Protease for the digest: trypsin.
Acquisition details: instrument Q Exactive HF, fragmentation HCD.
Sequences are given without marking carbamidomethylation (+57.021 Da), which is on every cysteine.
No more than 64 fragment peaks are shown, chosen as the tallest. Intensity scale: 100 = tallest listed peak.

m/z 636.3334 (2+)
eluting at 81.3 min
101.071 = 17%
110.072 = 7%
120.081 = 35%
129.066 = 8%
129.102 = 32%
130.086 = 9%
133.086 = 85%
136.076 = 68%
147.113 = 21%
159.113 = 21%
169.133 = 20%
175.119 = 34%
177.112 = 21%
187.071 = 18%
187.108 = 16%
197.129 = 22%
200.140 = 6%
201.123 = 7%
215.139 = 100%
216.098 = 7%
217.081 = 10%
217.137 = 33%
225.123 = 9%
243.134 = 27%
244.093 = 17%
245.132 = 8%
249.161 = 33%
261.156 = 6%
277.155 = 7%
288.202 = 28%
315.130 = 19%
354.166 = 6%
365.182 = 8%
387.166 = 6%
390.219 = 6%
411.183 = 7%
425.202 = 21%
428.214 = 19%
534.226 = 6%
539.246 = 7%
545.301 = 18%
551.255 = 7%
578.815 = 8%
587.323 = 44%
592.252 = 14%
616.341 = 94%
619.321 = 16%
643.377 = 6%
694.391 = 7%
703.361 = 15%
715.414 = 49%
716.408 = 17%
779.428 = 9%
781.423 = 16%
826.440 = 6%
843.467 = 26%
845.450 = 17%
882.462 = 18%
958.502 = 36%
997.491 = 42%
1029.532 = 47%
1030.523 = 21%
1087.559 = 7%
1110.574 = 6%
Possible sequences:
1) ELADQVAQEIR: confident
Modifications: none; Elemental formula: C53H90N16O20; Calculated monoisotopic mass: 1270.6517 Da; Precursor mass error: +0.4 ppm; Backbone bonds with an ion: 8 of 10; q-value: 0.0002; Precursor neutral mass: 1270.652 Da; Order not fixed by the main ion series: E1-L2, Q8-E9
Matched peaks:
mz,ion
101.071,Imm-Q
175.119,y1
215.139,a2
225.123,b2-H2O
243.134,b2
288.202,y2
315.130,int ADQ
411.183,b4-H2O
428.214,int LADQ
539.246,b5-H2O
545.301,y4
616.341,y5
715.414,y6
826.440,y7-NH3
843.467,y7
958.502,y8
1029.532,y9